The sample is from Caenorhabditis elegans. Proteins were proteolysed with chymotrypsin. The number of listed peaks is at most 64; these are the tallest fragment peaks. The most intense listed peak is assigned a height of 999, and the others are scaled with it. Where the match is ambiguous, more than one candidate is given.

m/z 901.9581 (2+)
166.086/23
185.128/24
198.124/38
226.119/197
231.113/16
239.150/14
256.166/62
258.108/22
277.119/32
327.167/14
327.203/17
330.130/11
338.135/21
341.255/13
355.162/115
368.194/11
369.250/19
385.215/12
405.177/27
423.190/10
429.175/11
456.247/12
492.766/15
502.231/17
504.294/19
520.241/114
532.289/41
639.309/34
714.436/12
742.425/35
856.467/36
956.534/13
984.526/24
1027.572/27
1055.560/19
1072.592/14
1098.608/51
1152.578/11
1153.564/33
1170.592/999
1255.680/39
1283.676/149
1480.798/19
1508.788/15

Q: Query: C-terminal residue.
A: The residue is phenylalanine (F).

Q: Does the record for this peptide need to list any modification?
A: No, none to report.

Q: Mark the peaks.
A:
1170.59  b10
226.12  int. PQ
1283.68  b11
355.16  int. PQE
520.24  y4
532.29  b4
1255.68  a11
198.12  int. PQ-CO
856.47  b7
742.43  b6
639.31  int. PLNQAD
1153.56  b10-NH3
277.12  y2-H2O
1027.57  a9
405.18  y3-H2O
984.53  b8
166.09  y1
258.11  int. QE
504.29  a4
1055.56  b9
1480.80  a13
502.23  y4-H2O
1508.79  b13
492.77  b8^2+
239.15  b2-NH3
956.53  a8
368.19  b3-NH3
429.18  int. NQAD
1152.58  b10-H2O
423.19  y3

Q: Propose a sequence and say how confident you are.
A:
1. VREFPLNQADIPQEF	very high, 99%

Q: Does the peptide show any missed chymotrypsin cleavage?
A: Cleavage was missed after L6, for a total of 1.

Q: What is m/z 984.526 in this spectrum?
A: m/z 984.526 is b8: the first 8 residues (VREFPLNQ), charge 1+.

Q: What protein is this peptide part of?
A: Translation initiation factor eIF2B subunit alpha (ZK1098.4, P34604), residues 240 to 254.

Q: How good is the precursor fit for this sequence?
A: Calc. m/z 901.9572, error +1.0 ppm.